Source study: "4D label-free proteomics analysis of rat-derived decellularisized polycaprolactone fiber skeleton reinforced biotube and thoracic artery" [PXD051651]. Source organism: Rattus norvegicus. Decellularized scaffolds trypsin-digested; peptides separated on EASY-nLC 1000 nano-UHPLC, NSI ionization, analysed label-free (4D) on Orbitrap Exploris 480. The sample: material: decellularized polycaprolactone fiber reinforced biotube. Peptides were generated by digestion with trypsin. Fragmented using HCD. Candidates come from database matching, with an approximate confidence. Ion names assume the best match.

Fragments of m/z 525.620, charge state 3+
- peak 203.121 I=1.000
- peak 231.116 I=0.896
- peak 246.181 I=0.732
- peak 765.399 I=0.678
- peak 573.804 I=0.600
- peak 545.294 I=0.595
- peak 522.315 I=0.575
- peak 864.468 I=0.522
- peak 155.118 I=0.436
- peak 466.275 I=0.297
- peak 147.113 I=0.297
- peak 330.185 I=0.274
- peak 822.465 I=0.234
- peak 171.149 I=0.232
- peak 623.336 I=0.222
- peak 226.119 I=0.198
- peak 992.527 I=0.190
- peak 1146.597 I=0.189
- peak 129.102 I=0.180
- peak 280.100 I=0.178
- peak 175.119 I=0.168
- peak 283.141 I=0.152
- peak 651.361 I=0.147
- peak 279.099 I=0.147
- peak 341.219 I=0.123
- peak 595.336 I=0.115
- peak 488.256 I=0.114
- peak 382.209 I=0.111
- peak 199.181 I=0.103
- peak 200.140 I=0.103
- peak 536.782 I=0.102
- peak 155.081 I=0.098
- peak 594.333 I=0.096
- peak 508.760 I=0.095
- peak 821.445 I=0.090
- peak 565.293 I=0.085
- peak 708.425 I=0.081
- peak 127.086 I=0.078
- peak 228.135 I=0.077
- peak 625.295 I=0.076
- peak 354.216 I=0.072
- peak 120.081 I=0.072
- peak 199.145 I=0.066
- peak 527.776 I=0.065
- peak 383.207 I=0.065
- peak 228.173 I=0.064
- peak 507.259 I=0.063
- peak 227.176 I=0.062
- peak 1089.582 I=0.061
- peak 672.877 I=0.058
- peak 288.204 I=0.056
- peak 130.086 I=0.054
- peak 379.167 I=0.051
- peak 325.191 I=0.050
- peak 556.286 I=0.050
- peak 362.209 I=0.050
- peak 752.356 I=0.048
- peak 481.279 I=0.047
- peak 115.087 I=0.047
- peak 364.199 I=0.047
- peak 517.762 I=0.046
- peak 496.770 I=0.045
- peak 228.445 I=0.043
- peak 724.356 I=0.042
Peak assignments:
y1	175.119
y2	288.204
y4	522.315
y5	651.361
y6	765.399
y6(2+)	383.207
y7	864.468
y8	992.527
y8(2+)	496.770
y9	1089.582
y9(2+)	545.294
y10	1146.597
y10(2+)	573.804
y11(2+)	623.336
y12(2+)	672.877
b2	231.116
b3	330.185
y8-17(2+)	488.256
y9-17(2+)	536.782
y10-17(2+)	565.293
a2	203.121
int(GP-28)	127.086
int(GP)	155.081
int(VV-28)	171.149
int(VV)	199.145
int(QV-28)	200.140
int(PQ)	226.119
int(QV)	228.135
int(GPQ)	283.141
int(VGPQ)	382.209
Match: VMVVGPQVNEPHIR
Estimated confidence: 99%
Alternative assignments: nothing close
Modifications: none | Share of listed intensity explained: 65% | Specificity: one end was not made by the enzyme | Stretches of unproven order: V1-M2, P11-H12